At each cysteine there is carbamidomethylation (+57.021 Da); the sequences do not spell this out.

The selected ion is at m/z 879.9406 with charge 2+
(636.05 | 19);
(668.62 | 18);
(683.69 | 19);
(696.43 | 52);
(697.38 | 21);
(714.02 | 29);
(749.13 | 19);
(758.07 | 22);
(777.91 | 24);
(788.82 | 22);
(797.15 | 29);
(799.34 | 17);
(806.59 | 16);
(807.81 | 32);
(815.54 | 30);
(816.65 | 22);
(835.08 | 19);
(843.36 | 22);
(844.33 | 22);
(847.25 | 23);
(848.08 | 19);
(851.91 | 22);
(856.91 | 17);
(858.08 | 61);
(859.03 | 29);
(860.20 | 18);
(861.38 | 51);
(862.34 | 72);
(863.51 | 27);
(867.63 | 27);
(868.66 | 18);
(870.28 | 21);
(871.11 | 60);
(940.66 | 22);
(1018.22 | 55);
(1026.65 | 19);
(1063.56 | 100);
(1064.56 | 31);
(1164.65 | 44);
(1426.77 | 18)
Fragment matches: 696.43 (b6) | 697.38 (b6 iso1) | 714.02 (y12^2+) | 777.91 (y13^2+) | 806.59 (y14^2+) | 871.11 (parent-H2O^2+) | 1063.56 (y9) | 1064.56 (y9 iso1) | 1164.65 (y10) | 1426.77 (y12)
Putative peptide: FGKDFTPELQASYQK [60%]
Precursor neutral mass: 1757.867 Da

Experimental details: The sample was taken from Equus caballus. Cleaved with trypsin. Data were collected on Orbitrap Fusion. Fragment tolerance: 0.5 m/z.